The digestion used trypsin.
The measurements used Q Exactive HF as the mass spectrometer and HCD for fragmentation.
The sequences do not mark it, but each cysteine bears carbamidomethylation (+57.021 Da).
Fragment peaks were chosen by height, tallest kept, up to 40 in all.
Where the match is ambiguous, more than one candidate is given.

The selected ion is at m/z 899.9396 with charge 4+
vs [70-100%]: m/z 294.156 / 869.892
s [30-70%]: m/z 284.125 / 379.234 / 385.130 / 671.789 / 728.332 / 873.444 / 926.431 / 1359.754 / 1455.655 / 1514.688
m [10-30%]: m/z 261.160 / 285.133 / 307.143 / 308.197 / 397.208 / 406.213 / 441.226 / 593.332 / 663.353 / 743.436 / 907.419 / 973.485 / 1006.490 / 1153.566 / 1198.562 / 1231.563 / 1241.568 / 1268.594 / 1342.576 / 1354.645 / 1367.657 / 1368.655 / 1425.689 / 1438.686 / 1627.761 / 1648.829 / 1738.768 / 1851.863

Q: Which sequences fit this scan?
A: SHCISEVERDELPADLPPLAVDFVEDKEVCK
Confidence in the match: confident, 99%

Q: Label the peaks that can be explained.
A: [(307.143, "y2 +CK"), (406.213, "y3 +V"), (663.353, "y5 +KE"), (907.419, "y7 +ED"), (1006.490, "y8 +V"), (1153.566, "y9 +F"), (1268.594, "y10 +D"), (1367.657, "y11 +V"), (1438.686, "y12 +A"), (1648.829, "y14 +PL"), (873.444, "y15^2 +P"), (385.130, "b3 +SHC"), (1342.576, "b11"), (671.789, "b11^2"), (1455.655, "b12 +L"), (728.332, "b12^2"), (1738.768, "b15 +PAD"), (869.892, "b15^2"), (1851.863, "b16 +L"), (926.431, "b16^2"), (284.125, "b5-H2O^2"), (308.197, "int. LPP"), (379.234, "int. PPLA"), (397.208, "int. LPAD"), (593.332, "int. PPLAVD"), (1368.655, "y11 isotope")]

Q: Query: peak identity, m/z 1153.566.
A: The peak at m/z 1153.566 is assigned to y9, which represents the last 9 residues (FVEDKEVCK), charge 1+.